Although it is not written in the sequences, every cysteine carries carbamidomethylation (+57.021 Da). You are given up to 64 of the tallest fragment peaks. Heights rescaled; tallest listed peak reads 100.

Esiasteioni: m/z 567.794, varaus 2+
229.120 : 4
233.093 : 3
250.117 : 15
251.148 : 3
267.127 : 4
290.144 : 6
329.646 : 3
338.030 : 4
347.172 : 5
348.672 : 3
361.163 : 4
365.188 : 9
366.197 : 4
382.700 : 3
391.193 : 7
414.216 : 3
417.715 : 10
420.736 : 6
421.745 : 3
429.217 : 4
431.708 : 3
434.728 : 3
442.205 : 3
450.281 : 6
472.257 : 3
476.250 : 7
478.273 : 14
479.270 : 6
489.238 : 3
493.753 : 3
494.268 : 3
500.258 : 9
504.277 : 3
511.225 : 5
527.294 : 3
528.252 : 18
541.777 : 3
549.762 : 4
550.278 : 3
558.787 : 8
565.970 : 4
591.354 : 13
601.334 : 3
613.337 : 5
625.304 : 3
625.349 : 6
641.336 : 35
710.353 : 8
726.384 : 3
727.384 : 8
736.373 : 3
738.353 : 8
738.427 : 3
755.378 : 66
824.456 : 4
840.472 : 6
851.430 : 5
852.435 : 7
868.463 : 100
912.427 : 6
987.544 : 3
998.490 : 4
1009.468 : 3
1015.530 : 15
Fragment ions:
- a2, 250.12
- IH internal, 251.15
- HIN internal, 365.19
- b3, 391.19
- y7-NH3++, 420.74
- y4-H2O, 476.25
- IHIN internal, 478.27
- a4, 500.26
- b4-NH3, 511.23
- YIHI internal, 527.29
- b4, 528.25
- parent-H2O++, 558.79
- a5, 613.34
- b5, 641.34
- y6-H2O, 726.38
- a6, 727.38
- b6-NH3, 738.35
- b6, 755.38
- a7, 840.47
- b7-NH3, 851.43
- b7, 868.46
- b8, 1015.53
Possible peptides:
#1 NYIHINLFT, 0.99
Modified residues: none | Elemental formula: C54H79N13O14 | Calculated monoisotopic mass: 1133.5869 Da | Share of listed intensity explained: 67% | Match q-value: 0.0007 | From protein: Gastric inhibitory polypeptide receptor (GIPR, P48546) | Organism: Homo sapiens | Neutral mass: 1133.573 Da | Peptide ends: one end was not made by the enzyme

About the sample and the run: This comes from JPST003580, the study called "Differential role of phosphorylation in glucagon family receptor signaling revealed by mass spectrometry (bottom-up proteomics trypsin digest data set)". The analysed material came from Homo sapiens. Experimental condition: strain: FreeStyle 293-F; material: cells; treatment: GIP (1-42); dose: 1 µM; time: 10 min. The proteins had been digested by trypsin.